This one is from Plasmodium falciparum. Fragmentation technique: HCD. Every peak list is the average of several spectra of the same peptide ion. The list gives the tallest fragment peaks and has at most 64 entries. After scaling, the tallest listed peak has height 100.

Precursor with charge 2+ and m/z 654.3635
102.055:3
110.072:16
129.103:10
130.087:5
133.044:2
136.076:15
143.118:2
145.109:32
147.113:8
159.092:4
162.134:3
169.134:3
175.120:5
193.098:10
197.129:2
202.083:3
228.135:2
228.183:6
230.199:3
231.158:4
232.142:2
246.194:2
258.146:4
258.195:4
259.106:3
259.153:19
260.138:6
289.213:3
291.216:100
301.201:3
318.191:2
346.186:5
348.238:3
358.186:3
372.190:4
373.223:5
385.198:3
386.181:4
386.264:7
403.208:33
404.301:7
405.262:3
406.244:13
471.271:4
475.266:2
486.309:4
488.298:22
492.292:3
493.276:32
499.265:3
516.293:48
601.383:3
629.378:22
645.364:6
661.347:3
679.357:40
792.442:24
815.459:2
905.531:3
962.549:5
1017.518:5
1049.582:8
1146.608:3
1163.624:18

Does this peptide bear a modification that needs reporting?
Yes (an iTRAQ 4-plex tag on the N-terminus and an iTRAQ 4-plex tag on K9).

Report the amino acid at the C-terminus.
Lysine (K)

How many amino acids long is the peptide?
9 amino acid residues.

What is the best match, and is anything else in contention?
(+144.10)-NSGIIWSDK(+144.10)
ID confidence: 99%

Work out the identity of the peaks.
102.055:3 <?>
110.072:16 <?>
129.103:10 <?>
130.087:5 <?>
133.044:2 <?>
136.076:15 <?>
143.118:2 <?>
145.109:32 <whole tag>
147.113:8 <?>
159.092:4 <imm. W>
162.134:3 <?>
169.134:3 <?>
175.120:5 <?>
193.098:10 <?>
197.129:2 <?>
202.083:3 <?>
228.135:2 <?>
228.183:6 <?>
230.199:3 <?>
231.158:4 <a1>
232.142:2 <?>
246.194:2 <?>
258.146:4 <internal SGI>
258.195:4 <?>
259.106:3 <?>
259.153:19 <b1>
260.138:6 <?>
289.213:3 <?>
291.216:100 <y1>
301.201:3 <?>
318.191:2 <a2>
346.186:5 <b2>
348.238:3 <?>
358.186:3 <?>
372.190:4 <?>
373.223:5 <?>
385.198:3 <b3-H2O>
386.181:4 <b3-NH3>
386.264:7 <?>
403.208:33 <b3>
404.301:7 <?>
405.262:3 <?>
406.244:13 <y2>
471.271:4 <?>
475.266:2 <y3-H2O>
486.309:4 <?>
488.298:22 <a4>
492.292:3 <?>
493.276:32 <y3>
499.265:3 <b4-NH3>
516.293:48 <b4>
601.383:3 <a5>
629.378:22 <b5>
645.364:6 <p-H2O(2+)>
661.347:3 <y4-H2O>
679.357:40 <y4>
792.442:24 <y5>
815.459:2 <b6>
905.531:3 <y6>
962.549:5 <y7>
1017.518:5 <b8>
1049.582:8 <y8>
1146.608:3 <?>
1163.624:18 <?>

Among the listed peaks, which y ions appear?
y1, y2, y3, y4, y5, y6, y7 and y8.

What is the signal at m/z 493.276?
The peak at m/z 493.276 is the ion y3, which here means the last 3 residues (SDK), charge 1+.